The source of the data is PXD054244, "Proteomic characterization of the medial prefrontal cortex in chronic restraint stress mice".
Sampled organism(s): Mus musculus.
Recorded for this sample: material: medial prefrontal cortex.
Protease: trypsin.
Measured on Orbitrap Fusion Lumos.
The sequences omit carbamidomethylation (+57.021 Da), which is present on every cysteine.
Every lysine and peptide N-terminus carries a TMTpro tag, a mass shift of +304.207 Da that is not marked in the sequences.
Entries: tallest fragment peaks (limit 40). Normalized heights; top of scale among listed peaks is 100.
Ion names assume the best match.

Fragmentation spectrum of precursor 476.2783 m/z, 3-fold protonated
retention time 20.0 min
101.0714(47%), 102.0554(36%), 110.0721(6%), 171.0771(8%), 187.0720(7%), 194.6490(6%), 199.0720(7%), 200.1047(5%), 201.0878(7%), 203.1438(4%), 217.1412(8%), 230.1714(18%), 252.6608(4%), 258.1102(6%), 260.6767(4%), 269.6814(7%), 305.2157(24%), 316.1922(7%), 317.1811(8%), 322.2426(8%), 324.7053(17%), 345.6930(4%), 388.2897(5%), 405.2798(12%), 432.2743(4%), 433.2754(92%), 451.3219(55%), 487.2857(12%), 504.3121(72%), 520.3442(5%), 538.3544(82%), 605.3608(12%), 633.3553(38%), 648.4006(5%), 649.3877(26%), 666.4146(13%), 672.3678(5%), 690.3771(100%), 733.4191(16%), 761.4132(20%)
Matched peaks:
  451.3219 y1 +K
  538.3544 y2 +S
  269.6814 y2++
  666.4146 y3 +Q
  433.2754 b1 +Q
  504.3121 b2 +A
  633.3553 b3 +E
  690.3771 b4 +G
  761.4132 b5 +A
  520.3442 y2-H2O
  260.6767 y2-H2O++
  648.4006 y3-H2O
  649.3877 y3-NH3
  324.7053 y3-H2O++
  487.2857 b2-NH3
  672.3678 b4-H2O
  405.2798 a1
  605.3608 a3
  733.4191 a5
  187.0720 internal EG
  200.1047 internal AQ
  201.0878 internal AE
  258.1102 internal AEG
  101.0714 Q immonium
  102.0554 E immonium
  305.2157 tag ion
Likeliest peptide: QAEGAQSK (99%)
PTMs: only the fixed ones | Chemical formula: C48[13C]14H105N13[15N]4O20 | Monoisotopic mass: 1425.8073 Da | Error: +4.0 ppm | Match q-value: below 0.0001 | Taxon: Mus musculus | Precursor neutral mass: 1425.813 Da